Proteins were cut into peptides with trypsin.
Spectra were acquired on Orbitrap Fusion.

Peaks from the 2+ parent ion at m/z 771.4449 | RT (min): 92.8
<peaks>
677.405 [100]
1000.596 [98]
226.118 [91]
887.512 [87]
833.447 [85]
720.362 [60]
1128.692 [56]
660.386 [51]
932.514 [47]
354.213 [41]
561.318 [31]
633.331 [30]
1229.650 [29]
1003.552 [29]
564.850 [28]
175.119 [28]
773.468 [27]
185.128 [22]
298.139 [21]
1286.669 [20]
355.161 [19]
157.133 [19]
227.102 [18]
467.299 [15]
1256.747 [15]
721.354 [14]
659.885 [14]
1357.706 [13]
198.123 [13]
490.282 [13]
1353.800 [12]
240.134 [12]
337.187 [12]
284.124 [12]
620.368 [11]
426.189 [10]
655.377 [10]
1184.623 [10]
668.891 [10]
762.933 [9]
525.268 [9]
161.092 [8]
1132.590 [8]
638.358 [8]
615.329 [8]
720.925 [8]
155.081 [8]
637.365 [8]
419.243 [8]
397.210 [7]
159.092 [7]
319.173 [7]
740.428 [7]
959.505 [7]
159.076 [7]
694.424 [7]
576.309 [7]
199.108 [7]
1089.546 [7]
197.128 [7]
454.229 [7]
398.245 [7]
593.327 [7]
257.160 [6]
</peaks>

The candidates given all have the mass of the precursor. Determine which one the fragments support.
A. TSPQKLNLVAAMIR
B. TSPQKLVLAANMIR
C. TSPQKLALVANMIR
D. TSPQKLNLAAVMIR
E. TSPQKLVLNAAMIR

A, which is TSPQKLNLVAAMIR. Matched fragment ions of the b and y series: 15 for A, 11 for B, 11 for C, 13 for D and 13 for E.

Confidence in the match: secure, 99%
Fragment matches:
161.092 → a2
175.119 → y1
198.123 → int PQ-CO
226.118 → int PQ
257.160 → int QK
354.213 → int PQK
419.243 → y3
467.299 → int PQKL
490.282 → y4
525.268 → b5-NH3
561.318 → y5
564.850 → y10++
620.368 → y11-NH3++
637.365 → b6-H2O
655.377 → b6
660.386 → y6
668.891 → y12-NH3++
677.405 → y12++
694.424 → int PQKLNL
720.925 → y13++
762.933 → precursor-NH3++
773.468 → y7
887.512 → y8
1000.596 → y9
1128.692 → y10
1256.747 → y11
1353.800 → y12